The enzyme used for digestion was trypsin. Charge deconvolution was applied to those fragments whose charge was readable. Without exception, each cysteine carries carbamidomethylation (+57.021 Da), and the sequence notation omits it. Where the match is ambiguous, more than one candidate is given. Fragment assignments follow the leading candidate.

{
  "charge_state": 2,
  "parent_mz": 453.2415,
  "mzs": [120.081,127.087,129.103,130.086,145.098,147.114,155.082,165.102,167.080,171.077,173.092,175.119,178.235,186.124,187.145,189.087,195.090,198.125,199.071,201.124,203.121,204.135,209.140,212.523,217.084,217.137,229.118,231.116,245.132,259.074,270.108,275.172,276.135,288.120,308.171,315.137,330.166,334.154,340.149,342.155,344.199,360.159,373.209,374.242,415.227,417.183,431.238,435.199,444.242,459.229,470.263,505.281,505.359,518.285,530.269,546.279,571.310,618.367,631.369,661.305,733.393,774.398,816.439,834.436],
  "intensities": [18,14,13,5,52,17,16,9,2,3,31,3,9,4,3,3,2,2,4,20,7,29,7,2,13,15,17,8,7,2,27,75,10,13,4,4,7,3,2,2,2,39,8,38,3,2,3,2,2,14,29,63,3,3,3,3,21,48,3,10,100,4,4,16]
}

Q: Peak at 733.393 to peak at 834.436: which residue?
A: Difference 101.043, in line with threonine (T) (residue mass 101.048).

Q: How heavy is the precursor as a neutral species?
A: 904.468 Da, which is the difference m/z − 1.00728 multiplied by 2.

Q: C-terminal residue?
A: Residue: lysine (K).

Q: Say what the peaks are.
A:
ion	m/z
y7	733.393
y3	275.172
y5	505.281
a2	145.098
y6	618.367
int. DIM	360.159
y4	374.242
b2	173.092
y2	204.135
b3-H2O	270.108
int. DI-CO	201.124
int. DI	229.118
y1	147.114
y8	834.436
b2-H2O	155.082
int. IM-CO	217.137
int. DIMV	459.229
y1-H2O	129.103
b3	288.120
int. TD	217.084
int. MV	231.116
int. IM	245.132
int. TDI	330.166
int. MV-CO	203.121
y1-NH3	130.086
y2-H2O	186.124
y8-H2O	816.439
int. TD-H2O	199.071
int. TD-CO	189.087
int. IMV	344.199
precursor-H2O 2+	444.242

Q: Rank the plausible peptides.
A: ATDIMVAGK
Match confidence: very high, 99%

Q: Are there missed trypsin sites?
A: None.